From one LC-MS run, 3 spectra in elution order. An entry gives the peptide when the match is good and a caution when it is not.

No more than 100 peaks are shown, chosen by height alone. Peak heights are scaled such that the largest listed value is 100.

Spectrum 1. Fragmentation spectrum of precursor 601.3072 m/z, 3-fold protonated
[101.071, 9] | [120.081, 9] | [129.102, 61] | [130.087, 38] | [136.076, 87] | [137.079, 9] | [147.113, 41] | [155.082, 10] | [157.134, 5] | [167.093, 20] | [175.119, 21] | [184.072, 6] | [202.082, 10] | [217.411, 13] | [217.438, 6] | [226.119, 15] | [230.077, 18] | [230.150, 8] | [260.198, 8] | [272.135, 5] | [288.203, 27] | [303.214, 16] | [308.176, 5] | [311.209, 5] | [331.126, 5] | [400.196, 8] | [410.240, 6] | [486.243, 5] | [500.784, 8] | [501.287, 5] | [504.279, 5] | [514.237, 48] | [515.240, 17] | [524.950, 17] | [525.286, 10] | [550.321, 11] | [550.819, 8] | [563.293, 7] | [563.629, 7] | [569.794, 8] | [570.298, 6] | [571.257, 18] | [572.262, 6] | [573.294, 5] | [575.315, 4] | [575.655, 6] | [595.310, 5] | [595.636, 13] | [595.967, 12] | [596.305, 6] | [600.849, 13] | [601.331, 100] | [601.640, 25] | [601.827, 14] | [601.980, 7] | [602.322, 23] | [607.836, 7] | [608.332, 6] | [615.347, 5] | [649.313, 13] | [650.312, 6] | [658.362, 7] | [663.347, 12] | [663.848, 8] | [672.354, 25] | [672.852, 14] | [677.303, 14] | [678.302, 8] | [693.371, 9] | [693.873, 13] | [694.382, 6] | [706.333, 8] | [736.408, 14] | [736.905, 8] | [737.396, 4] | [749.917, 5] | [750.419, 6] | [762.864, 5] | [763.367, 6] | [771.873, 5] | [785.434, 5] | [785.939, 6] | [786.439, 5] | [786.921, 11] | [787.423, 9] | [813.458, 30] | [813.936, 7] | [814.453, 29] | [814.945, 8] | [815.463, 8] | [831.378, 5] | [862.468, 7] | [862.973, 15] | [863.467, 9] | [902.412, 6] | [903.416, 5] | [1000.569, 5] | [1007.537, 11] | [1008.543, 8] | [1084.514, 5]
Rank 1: NDTKEDVFVH(cam)QTAIK
Reliability: likely
Other possibilities: n/a
Ions assigned:
147.113 y(1) +K
260.198 y(2) +I
1000.569 y(8)
500.784 y(8)^2
550.321 y(9)^2 +V
607.836 y(10)^2 +D
672.354 y(11)^2 +E
736.408 y(12)^2 +K
786.921 y(13)^2 +T
524.950 y(13)^3
563.293 y(14)^3 +D
230.077 b(2) +ND
331.126 b(3) +T
771.873 b(13)^2
129.102 y(1)-18
130.087 y(1)-17
737.396 y(6)-17
663.347 y(11)-18^2
677.303 b(11)-17^2
762.864 b(13)-18^2
763.367 b(13)-17^2
202.082 a(2)
595.310 precursor-18^3
595.636 precursor-17^3
101.071 imm. Q
120.081 imm. F
501.287 y(8)^2 13C
525.286 y(13)^3 13C
550.819 y(9)^2 13C
563.629 y(14)^3 13C
595.967 precursor-17^3 13C
596.305 precursor-17^3 13C2
608.332 y(10)^2 13C
663.848 y(11)-18^2 13C
672.852 y(11)^2 13C
736.905 y(12)^2 13C
787.423 y(13)^2 13C

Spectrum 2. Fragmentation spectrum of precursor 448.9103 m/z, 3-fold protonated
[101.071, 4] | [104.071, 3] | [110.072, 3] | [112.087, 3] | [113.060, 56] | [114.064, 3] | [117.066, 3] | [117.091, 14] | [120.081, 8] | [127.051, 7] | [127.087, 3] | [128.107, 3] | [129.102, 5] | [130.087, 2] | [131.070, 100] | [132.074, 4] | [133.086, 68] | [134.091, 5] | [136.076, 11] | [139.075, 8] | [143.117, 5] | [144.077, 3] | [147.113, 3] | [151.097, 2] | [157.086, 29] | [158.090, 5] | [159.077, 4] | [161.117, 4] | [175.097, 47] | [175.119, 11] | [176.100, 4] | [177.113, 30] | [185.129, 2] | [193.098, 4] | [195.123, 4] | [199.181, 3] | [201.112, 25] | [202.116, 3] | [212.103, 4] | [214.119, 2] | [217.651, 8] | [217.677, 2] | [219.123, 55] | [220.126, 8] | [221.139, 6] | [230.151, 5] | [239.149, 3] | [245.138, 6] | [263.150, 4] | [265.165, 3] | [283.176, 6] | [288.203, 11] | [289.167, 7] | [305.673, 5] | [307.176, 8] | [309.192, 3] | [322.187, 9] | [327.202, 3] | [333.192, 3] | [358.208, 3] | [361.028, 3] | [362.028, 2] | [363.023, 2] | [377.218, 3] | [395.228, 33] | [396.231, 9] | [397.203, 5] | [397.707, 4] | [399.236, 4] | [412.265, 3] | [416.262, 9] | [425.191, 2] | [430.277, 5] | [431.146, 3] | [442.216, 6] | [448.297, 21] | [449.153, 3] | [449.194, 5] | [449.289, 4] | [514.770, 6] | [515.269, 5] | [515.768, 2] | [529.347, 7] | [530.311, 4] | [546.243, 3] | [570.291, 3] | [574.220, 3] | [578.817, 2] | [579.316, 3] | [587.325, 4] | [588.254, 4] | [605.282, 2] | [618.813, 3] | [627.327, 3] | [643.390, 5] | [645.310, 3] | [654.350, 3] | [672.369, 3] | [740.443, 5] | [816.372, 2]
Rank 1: (cam)-NNRYPNLQLR
Reliability: unlikely
Other possibilities: n/a
Ions assigned:
175.119 y(1) +R
288.203 y(2) +L
416.262 y(3) +Q
529.347 y(4) +L
643.390 y(5) +N
740.443 y(6) +P
530.311 y(8)^2 +RY
587.325 y(9)^2 +N
442.216 b(3) +(cam)-NNR
605.282 b(4) +Y
816.372 b(6) +PN
399.236 y(3)-17
578.817 y(9)-17^2
425.191 b(3)-17
588.254 b(4)-17
144.077 a(1)
101.071 imm. Q
112.087 imm. R-17
136.076 imm. Y
579.316 y(9)-17^2 13C

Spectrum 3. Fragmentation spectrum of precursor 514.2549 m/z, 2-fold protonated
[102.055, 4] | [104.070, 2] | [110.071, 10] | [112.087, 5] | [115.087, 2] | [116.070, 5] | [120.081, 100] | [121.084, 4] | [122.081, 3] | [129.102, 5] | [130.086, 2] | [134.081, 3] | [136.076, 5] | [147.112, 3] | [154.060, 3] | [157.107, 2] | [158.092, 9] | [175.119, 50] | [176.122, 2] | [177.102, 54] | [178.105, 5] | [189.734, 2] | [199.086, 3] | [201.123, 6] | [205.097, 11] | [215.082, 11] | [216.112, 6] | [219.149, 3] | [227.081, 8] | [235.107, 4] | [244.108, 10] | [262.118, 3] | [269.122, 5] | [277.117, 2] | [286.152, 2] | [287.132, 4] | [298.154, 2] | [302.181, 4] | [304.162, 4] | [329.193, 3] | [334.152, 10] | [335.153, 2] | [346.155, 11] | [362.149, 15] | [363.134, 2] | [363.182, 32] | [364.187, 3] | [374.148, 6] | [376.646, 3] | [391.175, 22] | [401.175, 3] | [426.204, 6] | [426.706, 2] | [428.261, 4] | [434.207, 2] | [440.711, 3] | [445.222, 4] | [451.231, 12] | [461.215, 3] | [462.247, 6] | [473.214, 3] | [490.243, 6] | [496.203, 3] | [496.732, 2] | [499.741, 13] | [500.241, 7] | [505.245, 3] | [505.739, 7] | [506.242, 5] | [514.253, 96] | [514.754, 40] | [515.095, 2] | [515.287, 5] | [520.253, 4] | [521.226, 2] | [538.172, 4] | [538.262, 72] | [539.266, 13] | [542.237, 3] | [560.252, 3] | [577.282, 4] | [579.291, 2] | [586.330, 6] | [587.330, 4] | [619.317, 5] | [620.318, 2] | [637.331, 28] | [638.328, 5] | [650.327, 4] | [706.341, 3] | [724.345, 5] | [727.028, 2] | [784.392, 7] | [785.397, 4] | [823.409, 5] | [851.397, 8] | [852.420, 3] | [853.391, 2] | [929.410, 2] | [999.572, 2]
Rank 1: unidentified

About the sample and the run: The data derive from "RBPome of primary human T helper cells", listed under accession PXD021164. Taxonomy: Homo sapiens. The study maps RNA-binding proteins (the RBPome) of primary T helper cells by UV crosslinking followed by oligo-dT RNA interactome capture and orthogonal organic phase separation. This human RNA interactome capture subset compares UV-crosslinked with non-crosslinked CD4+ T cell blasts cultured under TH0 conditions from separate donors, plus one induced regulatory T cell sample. Experimental condition: material: CD4+ T helper cells (TH0 culture); treatment: UV crosslinking; extract: oligo-dT RNA interactome capture eluate, RNase treated. Proteolysis was carried out with trypsin. The instrument was Q Exactive HF, and the fragmentation method was HCD.